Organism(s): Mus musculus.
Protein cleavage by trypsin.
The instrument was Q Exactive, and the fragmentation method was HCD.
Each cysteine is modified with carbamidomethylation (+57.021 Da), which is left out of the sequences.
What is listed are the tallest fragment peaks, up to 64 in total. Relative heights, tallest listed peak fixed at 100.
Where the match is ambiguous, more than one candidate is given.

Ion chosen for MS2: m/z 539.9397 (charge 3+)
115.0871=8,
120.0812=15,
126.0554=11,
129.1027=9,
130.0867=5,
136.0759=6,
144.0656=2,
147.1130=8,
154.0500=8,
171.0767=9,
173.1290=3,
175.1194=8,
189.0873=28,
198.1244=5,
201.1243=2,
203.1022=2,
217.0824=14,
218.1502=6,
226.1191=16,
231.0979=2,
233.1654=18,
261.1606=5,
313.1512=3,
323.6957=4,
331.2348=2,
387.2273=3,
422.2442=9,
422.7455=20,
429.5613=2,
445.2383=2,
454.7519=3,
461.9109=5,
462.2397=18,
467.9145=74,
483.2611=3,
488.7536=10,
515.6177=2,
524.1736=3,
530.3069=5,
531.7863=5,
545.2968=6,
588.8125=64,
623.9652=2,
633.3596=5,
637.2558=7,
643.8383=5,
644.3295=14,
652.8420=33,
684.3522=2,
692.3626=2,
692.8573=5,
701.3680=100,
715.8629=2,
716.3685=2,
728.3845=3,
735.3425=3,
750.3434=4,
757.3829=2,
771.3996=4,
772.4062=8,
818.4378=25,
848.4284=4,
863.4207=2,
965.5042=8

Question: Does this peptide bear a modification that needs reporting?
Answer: No reportable modification.

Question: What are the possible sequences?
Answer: SEPQSLSNEALMRR [99%]

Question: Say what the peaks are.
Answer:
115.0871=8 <unassigned>,
120.0812=15 <unassigned>,
126.0554=11 <unassigned>,
129.1027=9 <unassigned>,
130.0867=5 <unassigned>,
136.0759=6 <unassigned>,
144.0656=2 <unassigned>,
147.1130=8 <unassigned>,
154.0500=8 <unassigned>,
171.0767=9 <unassigned>,
173.1290=3 <internal SL-CO>,
175.1194=8 <y1>,
189.0873=28 <a2>,
198.1244=5 <internal PQ-CO>,
201.1243=2 <internal SL>,
203.1022=2 <unassigned>,
217.0824=14 <b2>,
218.1502=6 <unassigned>,
226.1191=16 <internal PQ>,
231.0979=2 <unassigned>,
233.1654=18 <unassigned>,
261.1606=5 <unassigned>,
313.1512=3 <internal PQS>,
323.6957=4 <y5++>,
331.2348=2 <unassigned>,
387.2273=3 <unassigned>,
422.2442=9 <unassigned>,
422.7455=20 <unassigned>,
429.5613=2 <unassigned>,
445.2383=2 <y7++>,
454.7519=3 <unassigned>,
461.9109=5 <unassigned>,
462.2397=18 <unassigned>,
467.9145=74 <y12+++>,
483.2611=3 <unassigned>,
488.7536=10 <y8++>,
515.6177=2 <unassigned>,
524.1736=3 <unassigned>,
530.3069=5 <unassigned>,
531.7863=5 <unassigned>,
545.2968=6 <y9++>,
588.8125=64 <y10++>,
623.9652=2 <unassigned>,
633.3596=5 <unassigned>,
637.2558=7 <unassigned>,
643.8383=5 <y11-H2O++>,
644.3295=14 <y11-NH3++>,
652.8420=33 <y11++>,
684.3522=2 <unassigned>,
692.3626=2 <y12-H2O++>,
692.8573=5 <y12-NH3++>,
701.3680=100 <y12++>,
715.8629=2 <unassigned>,
716.3685=2 <unassigned>,
728.3845=3 <unassigned>,
735.3425=3 <unassigned>,
750.3434=4 <unassigned>,
757.3829=2 <y13-NH3++>,
771.3996=4 <unassigned>,
772.4062=8 <unassigned>,
818.4378=25 <unassigned>,
848.4284=4 <unassigned>,
863.4207=2 <unassigned>,
965.5042=8 <unassigned>